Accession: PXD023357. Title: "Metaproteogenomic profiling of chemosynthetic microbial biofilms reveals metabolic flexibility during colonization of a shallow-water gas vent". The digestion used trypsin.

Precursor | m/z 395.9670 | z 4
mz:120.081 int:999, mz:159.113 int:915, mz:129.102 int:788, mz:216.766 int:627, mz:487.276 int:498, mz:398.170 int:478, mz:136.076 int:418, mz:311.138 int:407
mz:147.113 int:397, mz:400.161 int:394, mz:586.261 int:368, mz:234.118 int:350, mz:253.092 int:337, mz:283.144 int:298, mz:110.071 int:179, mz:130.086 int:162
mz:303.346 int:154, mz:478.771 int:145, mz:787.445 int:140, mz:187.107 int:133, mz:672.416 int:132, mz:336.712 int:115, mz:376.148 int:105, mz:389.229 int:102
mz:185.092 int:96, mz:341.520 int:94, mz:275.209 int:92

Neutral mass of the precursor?
1579.839 Da, found by subtracting 1.00728 from the m/z and multiplying the difference by 4.

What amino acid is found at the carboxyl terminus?
K, lysine.

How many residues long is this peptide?
13 residues long.

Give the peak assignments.
147.11 (y1+ +K), 275.21 (y2+ +K), 672.42 (y5+ +HFL), 336.71 (y5++), 787.45 (y6+ +D), 487.28 (y8++ +SV), 311.14 (b2+ +FY), 398.17 (b3+ +S), 129.10 (y1-H2O+), 130.09 (y1-NH3+), 283.14 (a2+), 159.11 (int SV-CO), 185.09 (int SP), 187.11 (int SV), 253.09 (int DH), 400.16 (int DHF), 110.07 (Imm-H), 120.08 (Imm-F), 136.08 (Imm-Y)

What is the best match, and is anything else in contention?
FYSPLSVDHFLKK
Probability: 0.99
Lower-ranked matches: none

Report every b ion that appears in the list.
b2 and b3.

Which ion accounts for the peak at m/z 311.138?
The identity of the m/z 311.138 peak is b2+: the first 2 residues (FY), charge 1+.